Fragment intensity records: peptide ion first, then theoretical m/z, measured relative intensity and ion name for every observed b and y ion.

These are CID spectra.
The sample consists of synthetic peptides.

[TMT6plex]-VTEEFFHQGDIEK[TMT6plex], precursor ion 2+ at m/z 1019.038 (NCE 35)
329.239, 110 b_1
376.276, 320 y_1
430.286, 80 b_2
505.318, 200 y_2
528.288, 20 y_7++
559.329, 250 b_3
560.287, 60 b_7++
601.822, 20 y_8++
618.402, 1000 y_3
624.317, 30 b_8++
675.356, 10 y_9++
688.371, 560 b_4
710.341, 100 b_10++
733.429, 120 y_4
739.878, 10 y_10++
766.883, 30 b_11++
790.451, 670 y_5
804.399, 10 y_11++
831.404, 60 b_12++
835.440, 600 b_5
854.923, 190 y_12++
918.509, 420 y_6
982.508, 750 b_6
1055.568, 650 y_7
1119.567, 470 b_7
1202.637, 380 y_8
1247.626, 390 b_8
1304.647, 90 b_9
1349.705, 330 y_9
1419.674, 760 b_10
1478.748, 160 y_10
1532.758, 100 b_11
1607.790, 70 y_11
1661.801, 220 b_12
1708.838, 180 y_12

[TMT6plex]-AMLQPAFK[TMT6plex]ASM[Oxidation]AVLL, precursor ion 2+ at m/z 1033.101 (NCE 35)
301.207, 20 b_1
432.248, 100 b_2
545.332, 150 b_3
562.327, 40 y_5
673.390, 510 b_4
708.926, 70 b_9++
752.442, 130 b_10++
760.939, 40 y_12++
770.443, 10 b_5
817.481, 10 y_13++
825.959, 90 b_11++
841.480, 40 b_6
861.478, 370 b_12++
911.012, 1000 b_13++
967.554, 460 b_14++
988.549, 80 b_7
1077.654, 30 y_8
1224.722, 20 y_9
1295.760, 10 y_10
1345.807, 40 b_8
1392.812, 250 y_11
1416.844, 30 b_9
1503.876, 30 b_10
1520.871, 40 y_12
1633.955, 20 y_13
1764.995, 20 y_14

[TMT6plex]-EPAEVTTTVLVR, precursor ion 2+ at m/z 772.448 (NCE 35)
359.213, 380 b_1
387.271, 20 y_3
456.266, 20 b_2
486.340, 20 y_4
527.303, 40 b_3
587.388, 20 y_5
593.346, 20 y_11++
656.345, 160 b_4
688.435, 40 y_6
755.414, 110 b_5
789.483, 100 y_7
856.461, 40 b_6
888.551, 160 y_8
957.509, 20 b_7
1017.594, 50 y_9
1058.557, 30 b_8
1088.631, 30 y_10
1157.625, 50 b_9
1185.684, 1000 y_11
1270.709, 70 b_10
1369.778, 80 b_11

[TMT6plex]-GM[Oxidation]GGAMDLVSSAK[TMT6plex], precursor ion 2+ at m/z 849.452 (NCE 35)
287.192, 30 b_1
376.276, 260 y_1
434.227, 60 b_2
447.313, 120 y_2
491.249, 30 b_3
534.345, 190 y_3
548.270, 20 b_4
604.331, 10 y_10++
619.307, 40 b_5
621.377, 420 y_4
720.445, 160 y_5
750.348, 100 b_6
833.529, 1000 y_6
865.375, 490 b_7
948.556, 120 y_7
978.459, 100 b_8
1077.527, 190 b_9
1079.597, 110 y_8
1150.634, 50 y_9
1164.559, 60 b_10
1207.655, 30 y_10
1251.591, 40 b_11
1264.677, 100 y_11
1322.628, 110 b_12

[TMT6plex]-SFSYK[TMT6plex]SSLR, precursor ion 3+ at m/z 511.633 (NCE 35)
175.119, 310 y_1
188.121, 30 y_3++
231.637, 20 y_4++
288.203, 50 y_2
317.202, 80 b_1
410.266, 70 y_5++
462.267, 100 y_4
464.271, 90 b_2
491.798, 80 y_6++
535.314, 70 y_7++
536.316, 560 b_5++
551.303, 140 b_3
579.832, 280 b_6++
608.848, 310 y_8++
623.348, 1000 b_7++
679.890, 730 b_8++
714.366, 30 b_4

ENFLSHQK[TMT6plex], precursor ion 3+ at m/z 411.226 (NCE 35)
244.093, 10 b_2
321.200, 70 y_3++
364.672, 1000 b_6++
376.276, 20 y_1
391.161, 20 b_3
421.258, 320 y_5++
494.793, 100 y_6++
504.245, 20 b_4

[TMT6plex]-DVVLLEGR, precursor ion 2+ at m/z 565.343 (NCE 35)
175.119, 50 y_1
232.140, 660 y_2
343.713, 60 y_6++
345.197, 530 b_1
361.183, 30 y_3
393.248, 20 y_7++
444.266, 190 b_2
474.267, 70 y_4
543.334, 520 b_3
587.351, 110 y_5
656.418, 520 b_4
686.420, 180 y_6
769.502, 510 b_5
785.488, 430 y_7
898.545, 1000 b_6
955.566, 110 b_7